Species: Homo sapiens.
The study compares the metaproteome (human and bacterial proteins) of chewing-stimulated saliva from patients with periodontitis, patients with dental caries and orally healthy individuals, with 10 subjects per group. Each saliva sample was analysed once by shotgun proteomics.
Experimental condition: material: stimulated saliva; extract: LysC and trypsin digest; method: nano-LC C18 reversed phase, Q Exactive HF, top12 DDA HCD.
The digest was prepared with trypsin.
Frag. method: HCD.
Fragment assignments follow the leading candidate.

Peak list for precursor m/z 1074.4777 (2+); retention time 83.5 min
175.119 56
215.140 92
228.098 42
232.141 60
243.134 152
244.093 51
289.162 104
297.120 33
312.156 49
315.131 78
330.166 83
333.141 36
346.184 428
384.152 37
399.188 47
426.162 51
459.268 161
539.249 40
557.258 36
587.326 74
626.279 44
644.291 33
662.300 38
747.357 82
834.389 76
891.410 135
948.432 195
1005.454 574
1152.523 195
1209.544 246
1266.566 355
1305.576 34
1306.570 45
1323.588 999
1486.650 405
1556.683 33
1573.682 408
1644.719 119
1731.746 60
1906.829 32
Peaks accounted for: 175.119 [y1 +R]; 232.141 [y2 +G]; 289.162 [y3 +G]; 346.184 [y4 +G]; 459.268 [y5 +L]; 587.326 [y6 +Q]; 747.357 [y7 +C[Carbamidomethyl]]; 834.389 [y8 +S]; 891.410 [y9 +G]; 948.432 [y10 +G]; 1005.454 [y11 +G]; 1152.523 [y12 +F]; 1209.544 [y13 +G]; 1266.566 [y14 +G]; 1323.588 [y15 +G]; 1486.650 [y16 +Y]; 1573.682 [y17 +S]; 1644.719 [y18 +A]; 1731.746 [y19 +S]; 243.134 [b2 +LQ[Deamidated]]; 330.166 [b3 +S]; 662.300 [b7]; 1305.576 [y15-H2O]; 1306.570 [y15-NH3]; 312.156 [b3-H2O]; 399.188 [b4-H2O]; 557.258 [b6-H2O]; 644.291 [b7-H2O]; 215.140 [a2]; 333.141 [internal-SSSA]
Top candidate: LQ[Deamidated]SSSASYGGGFGGGSC[Carbamidomethyl]QLGGGR
How sure: 0.99
Also possible: n/a
Modifications: deamidation on Q2 and carbamidomethylation on C17
Molecular formula: C87H134N28O34S
Calculated mass: 2146.9338 Da
Precursor error: +3.3 ppm
Matched intensity: 92%
Cleavages seen: 21 of 22
Source protein: Keratin, type I cytoskeletal 13 (KRT13, P13646)
Location: 5-27